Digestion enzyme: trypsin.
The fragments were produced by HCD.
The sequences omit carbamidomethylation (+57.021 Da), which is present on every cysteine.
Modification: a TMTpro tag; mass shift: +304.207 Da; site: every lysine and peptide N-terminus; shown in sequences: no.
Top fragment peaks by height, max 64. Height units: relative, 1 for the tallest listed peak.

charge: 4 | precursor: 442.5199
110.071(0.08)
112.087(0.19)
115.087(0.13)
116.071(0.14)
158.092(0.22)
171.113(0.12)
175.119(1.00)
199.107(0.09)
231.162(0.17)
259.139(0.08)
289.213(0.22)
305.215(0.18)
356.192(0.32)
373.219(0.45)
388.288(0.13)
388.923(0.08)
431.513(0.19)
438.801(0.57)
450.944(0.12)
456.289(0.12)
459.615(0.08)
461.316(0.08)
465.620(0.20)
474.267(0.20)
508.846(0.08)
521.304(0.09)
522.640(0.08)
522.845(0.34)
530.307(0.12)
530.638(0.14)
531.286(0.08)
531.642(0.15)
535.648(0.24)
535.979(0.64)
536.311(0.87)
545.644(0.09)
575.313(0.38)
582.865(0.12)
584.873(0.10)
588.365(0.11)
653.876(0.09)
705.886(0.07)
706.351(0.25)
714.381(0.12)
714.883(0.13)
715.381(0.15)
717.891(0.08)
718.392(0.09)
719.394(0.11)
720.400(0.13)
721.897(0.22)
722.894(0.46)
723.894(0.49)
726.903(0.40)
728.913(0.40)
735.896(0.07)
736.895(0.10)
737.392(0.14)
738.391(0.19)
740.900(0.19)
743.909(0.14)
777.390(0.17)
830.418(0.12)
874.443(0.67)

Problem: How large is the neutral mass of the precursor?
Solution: Evaluating 4 × (m/z − 1.00728) gives 1766.050 Da.

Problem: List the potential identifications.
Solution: RKPAMTTPTR - 0.99

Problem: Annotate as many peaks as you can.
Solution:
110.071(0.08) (?)
112.087(0.19) (immonium R-NH3)
115.087(0.13) (?)
116.071(0.14) (?)
158.092(0.22) (y1-NH3)
171.113(0.12) (?)
175.119(1.00) (y1)
199.107(0.09) (?)
231.162(0.17) (b1++)
259.139(0.08) (y2-NH3)
289.213(0.22) (?)
305.215(0.18) (intact tag)
356.192(0.32) (y3-NH3)
373.219(0.45) (y3)
388.288(0.13) (?)
388.923(0.08) (?)
431.513(0.19) (?)
438.801(0.57) (b2-NH3++)
450.944(0.12) (?)
456.289(0.12) (?)
459.615(0.08) (?)
461.316(0.08) (b1)
465.620(0.20) (b7+++)
474.267(0.20) (y4)
508.846(0.08) (?)
521.304(0.09) (?)
522.640(0.08) (?)
522.845(0.34) (b4-NH3++)
530.307(0.12) (?)
530.638(0.14) (?)
531.286(0.08) (?)
531.642(0.15) (?)
535.648(0.24) (?)
535.979(0.64) (?)
536.311(0.87) (?)
545.644(0.09) (?)
575.313(0.38) (y5)
582.865(0.12) (?)
584.873(0.10) (?)
588.365(0.11) (b5-NH3++)
653.876(0.09) (y9++)
705.886(0.07) (?)
706.351(0.25) (y6)
714.381(0.12) (?)
714.883(0.13) (?)
715.381(0.15) (?)
717.891(0.08) (?)
718.392(0.09) (?)
719.394(0.11) (?)
720.400(0.13) (?)
721.897(0.22) (?)
722.894(0.46) (?)
723.894(0.49) (?)
726.903(0.40) (?)
728.913(0.40) (?)
735.896(0.07) (?)
736.895(0.10) (?)
737.392(0.14) (?)
738.391(0.19) (?)
740.900(0.19) (?)
743.909(0.14) (?)
777.390(0.17) (y7)
830.418(0.12) (?)
874.443(0.67) (y8)